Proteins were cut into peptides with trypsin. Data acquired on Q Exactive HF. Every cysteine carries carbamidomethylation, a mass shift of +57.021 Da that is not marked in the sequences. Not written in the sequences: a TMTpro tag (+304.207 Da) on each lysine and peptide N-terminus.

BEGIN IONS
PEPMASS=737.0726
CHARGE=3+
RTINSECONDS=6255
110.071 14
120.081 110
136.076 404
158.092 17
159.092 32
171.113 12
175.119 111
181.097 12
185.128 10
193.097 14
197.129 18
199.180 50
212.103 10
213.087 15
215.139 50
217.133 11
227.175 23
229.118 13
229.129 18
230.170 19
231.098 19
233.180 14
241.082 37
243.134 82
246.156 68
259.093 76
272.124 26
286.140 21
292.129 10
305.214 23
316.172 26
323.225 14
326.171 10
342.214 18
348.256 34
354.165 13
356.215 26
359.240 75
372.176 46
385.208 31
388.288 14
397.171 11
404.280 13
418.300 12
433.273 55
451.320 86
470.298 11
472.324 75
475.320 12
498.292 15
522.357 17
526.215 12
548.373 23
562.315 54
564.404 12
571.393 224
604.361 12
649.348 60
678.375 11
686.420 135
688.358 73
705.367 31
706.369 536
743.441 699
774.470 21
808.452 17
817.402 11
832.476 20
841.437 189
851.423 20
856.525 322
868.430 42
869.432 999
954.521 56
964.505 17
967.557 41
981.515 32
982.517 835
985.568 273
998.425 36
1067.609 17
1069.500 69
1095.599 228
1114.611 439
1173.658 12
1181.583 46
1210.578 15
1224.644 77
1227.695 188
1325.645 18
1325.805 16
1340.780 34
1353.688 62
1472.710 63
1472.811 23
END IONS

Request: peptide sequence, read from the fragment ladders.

At charge 3+, a precursor m/z of 737.0726 gives a neutral mass of 2208.196 Da.

Starting from water plus a proton (19.018), the y series reads from the C-terminus:
y1 175.119: +156.101 = R
y2 246.156: +71.037 = A
y3 359.240: +113.084 = L/I
y4 472.324: +113.084 = L/I
y5 571.393: +99.069 = V
y6 686.420: +115.027 = D
y7 743.441: +57.021 = G
y8 856.525: +113.084 = L/I
y9 985.568: +129.043 = E
y10 1114.611: +129.043 = E
y11 1227.695: +113.084 = L/I
y12 1340.780: +113.085 = L/I
Gap between the last y ion and the whole peptide (MH+): 868.42 = residues left unassigned

b fragments, read from the N-terminus, starting with one proton (1.007):
b1 433.273: +432.266 = Q with the terminal +304.21
b2 562.315: +129.042 = E
b3 649.348: +87.033 = S
b4 706.369: +57.021 = G
b5 869.432: +163.063 = Y
b6 982.517: +113.085 = L/I
b7 1095.599: +113.082 = L/I
b8 1224.644: +129.045 = E
b9 1353.688: +129.044 = E

Peptide: QESGYLIEEIGDVLLAR | calculated mass: 2208.196 Da. The mass differences alone cannot distinguish L from I.

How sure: very strong
Explained peaks: 136.076: Imm-Y; 158.092: y1-17; 171.113: int(IG); 175.119: y1; 185.128: int(LA); 199.180: int(LI-28); 215.139: int(IE-28); 227.175: int(LI); 229.129: y2-17; 231.098: int(EE-28); 241.082: int(EE-18); 243.134: int(IE); 246.156: y2; 259.093: int(EE); 272.124: int(GDV); 286.140: int(IGD); 305.214: intact tag; 342.214: y3-17; 354.165: int(IEE-18); 359.240: y3; 372.176: int(IEE); 385.208: int(IGDV); 433.273: b1; 472.324: y4; 562.315: b2; 571.393: y5; 649.348: b3; 678.375: a4; 686.420: y6; 688.358: b4-18; 706.369: b4; 743.441: y7; 841.437: a5; 851.423: b5-18; 856.525: y8; 869.432: b5; 954.521: a6; 964.505: b6-18; 967.557: y9-18; 982.517: b6; 985.568: y9; 1067.609: a7; 1095.599: b7; 1114.611: y10; 1224.644: b8; 1227.695: y11; 1340.780: y12; 1353.688: b9